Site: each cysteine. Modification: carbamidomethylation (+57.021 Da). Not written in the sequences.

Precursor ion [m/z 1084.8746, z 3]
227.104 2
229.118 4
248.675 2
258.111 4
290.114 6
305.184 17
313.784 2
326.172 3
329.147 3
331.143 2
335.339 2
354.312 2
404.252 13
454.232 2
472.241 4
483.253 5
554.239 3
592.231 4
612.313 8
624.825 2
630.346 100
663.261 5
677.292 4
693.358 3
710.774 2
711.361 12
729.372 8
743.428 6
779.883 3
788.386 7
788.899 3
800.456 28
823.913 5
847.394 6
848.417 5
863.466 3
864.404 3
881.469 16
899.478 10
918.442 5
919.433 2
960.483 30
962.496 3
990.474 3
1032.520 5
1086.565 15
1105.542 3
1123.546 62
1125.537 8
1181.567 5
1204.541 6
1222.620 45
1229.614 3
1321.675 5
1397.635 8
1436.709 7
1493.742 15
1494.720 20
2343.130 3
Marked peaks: 305.184: y(3), 404.252: y(4), 630.346: y(6), 743.428: y(7), 800.456: y(8), 960.483: y(9), 1123.546: y(10), 1222.620: y(11), 1321.675: y(12), 1436.709: y(13), 1493.742: y(14), 229.118: b(2), 472.241: b(5), 729.372: b(8), 899.478: b(10), 1105.542: y(10)-H2O, 1125.537: y(21)-NH3(2+), 454.232: b(5)-H2O, 711.361: b(8)-H2O, 881.469: b(10)-H2O, 1229.614: b(13)-H2O, 227.104: int(PE), 258.111: int(QE), 326.172: int(PEV), 329.147: int(AQE), 331.143: int(CGL)
Top hit: VEGSVGTVGISNFAQEALGDVVYCGLPEVGTK (confidence 0.90)
Modified residues: only the fixed ones
Formula: C142H226N36O49S
Calculated mass: 3251.6020 Da
Error: -0.0 ppm
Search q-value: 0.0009
Protein: Glycine cleavage system H protein (gcshb, Q6DGX4)
Protein positions: 63-94
Organism: Danio rerio
Observed mass: 3251.602 Da
Stretches of unproven order: V1-E2, G3-V5, G6-V8, G9-I10, S11-L18, P27-E28, G30-K32

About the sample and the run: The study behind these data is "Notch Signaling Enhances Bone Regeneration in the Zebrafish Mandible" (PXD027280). The biological source of the sample is Danio rerio. Sample conditions: material: regenerating mandible tissue. Protein digestion was performed with trypsin. Spectra were acquired on Q Exactive HF. Fragment peaks have been charge-reduced to 1+ wherever their charge could be determined.